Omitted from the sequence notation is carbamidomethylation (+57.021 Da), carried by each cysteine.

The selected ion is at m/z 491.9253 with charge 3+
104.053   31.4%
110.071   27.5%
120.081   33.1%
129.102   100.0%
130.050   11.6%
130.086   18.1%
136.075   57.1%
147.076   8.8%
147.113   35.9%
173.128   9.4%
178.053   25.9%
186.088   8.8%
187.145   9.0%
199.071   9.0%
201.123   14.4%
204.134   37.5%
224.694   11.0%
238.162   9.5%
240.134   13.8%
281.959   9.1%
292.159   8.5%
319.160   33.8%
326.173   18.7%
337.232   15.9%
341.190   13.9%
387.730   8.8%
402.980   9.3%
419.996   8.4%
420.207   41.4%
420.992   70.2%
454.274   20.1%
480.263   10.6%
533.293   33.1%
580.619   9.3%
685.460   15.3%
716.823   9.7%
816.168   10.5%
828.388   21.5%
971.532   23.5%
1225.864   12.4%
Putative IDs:
  MNEKPDLIITN[Deamidated]GK (0.99)
PTMs: deamidation on N11
Elemental formula: C63H108N16O22S
Monoisotopic mass: 1472.7545 Da
Precursor mass error: -0.3 ppm
Backbone bonds with an ion: 7 of 12
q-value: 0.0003
Protein: Uncharacterized protein (Fjoh_0998, A5FL81)
Position in protein: 183-195
Taxon: Flavobacterium johnsoniae
Measured neutral mass: 1472.754 Da
Residues the ladder does not order: M1-K4, P5-L7
Peak identities: 129.10 y1-H2O, 420.21 y4, 204.13 y2, 147.11 y1, 319.16 y3, 533.29 y5, 104.05 imm M, 971.53 y9, 828.39 b7, 326.17 PDL internal, 130.09 y1-NH3

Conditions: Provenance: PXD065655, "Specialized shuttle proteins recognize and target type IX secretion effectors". Species: Flavobacterium johnsoniae. Conditions of this sample: strain: CJ1827 (streptomycin-resistant derivative of ATCC 17061); material: cell lysate; medium: Casitone Yeast Extract (CYE); extract: anti-GFP co-immunoprecipitation after DSSO cross-linking. Digestion: trypsin. Instrument of acquisition: Q Exactive Plus. Multiply charged fragments may be listed at their singly charged m/z, since the data were charge-deconvoluted.